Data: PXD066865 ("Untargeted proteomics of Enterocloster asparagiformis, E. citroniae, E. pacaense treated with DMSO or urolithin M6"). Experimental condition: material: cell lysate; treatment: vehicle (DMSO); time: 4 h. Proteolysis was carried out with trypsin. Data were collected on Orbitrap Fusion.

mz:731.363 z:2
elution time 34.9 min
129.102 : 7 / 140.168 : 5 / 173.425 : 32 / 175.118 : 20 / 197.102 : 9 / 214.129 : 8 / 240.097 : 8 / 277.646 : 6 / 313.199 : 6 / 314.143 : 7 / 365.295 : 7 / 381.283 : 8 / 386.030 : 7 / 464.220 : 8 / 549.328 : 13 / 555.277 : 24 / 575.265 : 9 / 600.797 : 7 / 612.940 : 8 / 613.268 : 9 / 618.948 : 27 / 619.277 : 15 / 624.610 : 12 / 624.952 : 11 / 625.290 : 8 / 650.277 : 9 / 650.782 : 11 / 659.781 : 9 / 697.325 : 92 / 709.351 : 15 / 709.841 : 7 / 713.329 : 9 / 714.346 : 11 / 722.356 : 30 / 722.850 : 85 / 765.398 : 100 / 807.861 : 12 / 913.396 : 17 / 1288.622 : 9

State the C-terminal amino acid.
Arginine, R.

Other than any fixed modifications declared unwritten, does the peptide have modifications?
No reportable modification.

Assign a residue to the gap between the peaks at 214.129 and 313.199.
Subtraction gives 99.070, which matches the residue mass of valine (V) (99.068).

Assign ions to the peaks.
y1	175.118
b2-NH3	197.102
b2	214.129
b3	313.199
b5	549.328
y10++	575.265
b11++	600.797
y6	697.325
prec-H2O++	722.356
prec-NH3++	722.850
b7	765.398
y8	913.396

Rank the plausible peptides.
GRVHVTDYSNASR, confident

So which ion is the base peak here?
m/z 765.398 is identified as b7, representing the first 7 residues (GRVHVTD), charge 1+.